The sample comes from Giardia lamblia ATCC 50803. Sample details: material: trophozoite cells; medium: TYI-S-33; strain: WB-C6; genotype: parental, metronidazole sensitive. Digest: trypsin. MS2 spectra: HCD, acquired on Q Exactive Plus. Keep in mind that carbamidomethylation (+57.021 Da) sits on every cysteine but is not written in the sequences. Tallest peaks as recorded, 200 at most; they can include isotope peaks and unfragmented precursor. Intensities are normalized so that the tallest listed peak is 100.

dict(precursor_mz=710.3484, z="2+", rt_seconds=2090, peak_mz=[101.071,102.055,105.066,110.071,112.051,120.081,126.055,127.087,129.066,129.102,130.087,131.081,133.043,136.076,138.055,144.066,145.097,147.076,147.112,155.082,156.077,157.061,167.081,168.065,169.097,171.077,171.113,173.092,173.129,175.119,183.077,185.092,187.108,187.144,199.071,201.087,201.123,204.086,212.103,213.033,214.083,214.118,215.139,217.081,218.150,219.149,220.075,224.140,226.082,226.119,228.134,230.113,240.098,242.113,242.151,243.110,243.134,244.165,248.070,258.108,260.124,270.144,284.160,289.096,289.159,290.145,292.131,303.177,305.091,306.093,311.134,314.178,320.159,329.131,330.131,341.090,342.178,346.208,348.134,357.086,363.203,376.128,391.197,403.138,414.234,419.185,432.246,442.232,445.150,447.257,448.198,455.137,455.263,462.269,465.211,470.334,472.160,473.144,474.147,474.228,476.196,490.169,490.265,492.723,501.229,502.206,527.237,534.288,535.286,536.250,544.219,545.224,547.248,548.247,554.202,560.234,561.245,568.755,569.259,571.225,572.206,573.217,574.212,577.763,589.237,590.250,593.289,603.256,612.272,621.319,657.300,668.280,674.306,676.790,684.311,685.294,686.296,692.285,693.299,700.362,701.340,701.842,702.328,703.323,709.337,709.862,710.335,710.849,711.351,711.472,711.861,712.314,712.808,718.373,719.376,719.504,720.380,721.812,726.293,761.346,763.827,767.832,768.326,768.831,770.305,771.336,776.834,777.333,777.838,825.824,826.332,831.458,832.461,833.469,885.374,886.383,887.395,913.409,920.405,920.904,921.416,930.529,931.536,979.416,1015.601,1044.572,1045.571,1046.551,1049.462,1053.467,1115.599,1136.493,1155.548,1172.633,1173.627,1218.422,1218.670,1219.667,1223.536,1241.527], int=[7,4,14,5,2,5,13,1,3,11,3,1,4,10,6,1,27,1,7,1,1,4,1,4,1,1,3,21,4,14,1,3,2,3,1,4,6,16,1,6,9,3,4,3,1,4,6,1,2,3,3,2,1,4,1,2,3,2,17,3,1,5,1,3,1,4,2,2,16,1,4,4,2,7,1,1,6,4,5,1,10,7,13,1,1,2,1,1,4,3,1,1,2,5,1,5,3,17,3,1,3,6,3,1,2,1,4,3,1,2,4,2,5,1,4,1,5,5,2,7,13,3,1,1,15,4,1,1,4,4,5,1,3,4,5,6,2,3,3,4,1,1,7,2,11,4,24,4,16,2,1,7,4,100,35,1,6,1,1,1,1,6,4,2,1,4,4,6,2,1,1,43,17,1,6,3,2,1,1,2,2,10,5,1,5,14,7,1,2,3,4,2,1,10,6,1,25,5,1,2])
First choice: SCGANVIPSSTGAAK
Chance of being right: 99%
Modified residues: only the fixed ones; Elemental formula: C57H98N18O22S; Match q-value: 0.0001; Observed mass: 1418.682 Da; Order not fixed by the main ion series: S1-C2, G12-A13
Matched peaks:
internal-GA-CO	101.071
internal-GA	129.066
y1-H2O	129.102
y1-NH3	130.087
imm C(cam)	133.043
y1	147.112
internal-PS-H2O	167.081
internal-PS	185.092
y2-NH3	201.123
internal-TGA-H2O	212.103
internal-NV	214.118
y2	218.150
a2	220.075
internal-TGA	230.113
internal-GAN	243.110
b2	248.070
internal-CGA	289.096
b3	305.091
b3 iso1	306.093
internal-GANV	342.178
y4	346.208
a4	348.134
b4	376.128
internal-CGAN	403.138
y5	447.257
b5-H2O	472.160
b5-NH3	473.144
b5-NH3 iso1	474.147
b5	490.169
internal-PSSTGA	501.229
y6	534.288
a6	561.245
b6-H2O	571.225
b6-NH3	572.206
b6	589.237
y7	621.319
b7-H2O	684.311
b7-NH3	685.294
b7-NH3 iso1	686.296
y8-H2O	700.362
precursor-H2O^2+	701.340
precursor-H2O^2+ iso1	701.842
b7	702.328
y8	718.373
y8 iso1	719.376
y8 iso2	720.380
y9	831.458
y9 iso1	832.461
y9 iso2	833.469
y10	930.529
y10 iso1	931.536
y11	1044.572
y11 iso1	1045.571
y12	1115.599
y13	1172.633
y13 iso1	1173.627